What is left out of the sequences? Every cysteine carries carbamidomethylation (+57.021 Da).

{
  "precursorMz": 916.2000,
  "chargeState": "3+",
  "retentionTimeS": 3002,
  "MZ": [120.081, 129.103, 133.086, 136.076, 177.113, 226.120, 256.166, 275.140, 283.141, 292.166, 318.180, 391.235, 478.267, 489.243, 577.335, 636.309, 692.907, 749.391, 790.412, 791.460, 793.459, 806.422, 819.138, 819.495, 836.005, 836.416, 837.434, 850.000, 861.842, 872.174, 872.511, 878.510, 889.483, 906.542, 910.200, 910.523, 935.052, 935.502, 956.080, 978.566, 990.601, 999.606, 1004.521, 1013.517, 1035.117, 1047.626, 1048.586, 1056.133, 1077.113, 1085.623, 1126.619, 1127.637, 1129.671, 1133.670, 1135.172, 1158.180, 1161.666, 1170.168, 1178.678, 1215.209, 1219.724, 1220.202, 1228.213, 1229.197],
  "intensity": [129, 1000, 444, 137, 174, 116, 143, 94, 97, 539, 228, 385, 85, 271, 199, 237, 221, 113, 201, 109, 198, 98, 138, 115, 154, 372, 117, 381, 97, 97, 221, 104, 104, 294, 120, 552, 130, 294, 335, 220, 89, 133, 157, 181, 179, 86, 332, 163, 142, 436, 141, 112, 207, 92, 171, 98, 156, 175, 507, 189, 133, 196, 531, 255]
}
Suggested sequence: YKVSVTLSGKKVTGHILVSLFGNKGN, high
Modified residues: none
Calculated monoisotopic mass: 2745.5541 Da
Protein: Pancreatic triacylglycerol lipase (PNLIP, P16233)
Species: Homo sapiens
Measured neutral mass: 2745.578 Da
Residues whose order the peaks leave open: G9-H15, K24-N26
Labelled peaks: 120.081 (imm F); 136.076 (imm Y); 275.140 (b2-NH3); 292.166 (b2); 318.180 (y3); 391.235 (b3); 478.267 (b4); 489.243 (y5); 577.335 (b5); 636.309 (y6); 749.391 (y7); 791.460 (b7); 793.459 (b15^2); 819.138 (y24^3); 836.416 (y8); 850.000 (b16^2); 861.842 (y25^3); 878.510 (b8); 906.542 (b17^2); 910.200 (prec-H2O^3); 910.523 (prec-NH3^3); 935.052 (y18^2); 956.080 (b18^2); 978.566 (y19^2); 990.601 (b19-H2O^2); 999.606 (b19^2); 1035.117 (y20^2); 1047.626 (b20-NH3^2); 1048.586 (y10); 1056.133 (b20^2); 1077.113 (y21-NH3^2); 1085.623 (y21^2); 1129.671 (b21^2); 1135.172 (y22^2); 1158.180 (b22^2); 1161.666 (y11); 1170.168 (y23-NH3^2); 1178.678 (y23^2); 1215.209 (b23^2); 1228.213 (y24^2)

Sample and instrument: The specimen is from Homo sapiens. Fragmentation method: HCD.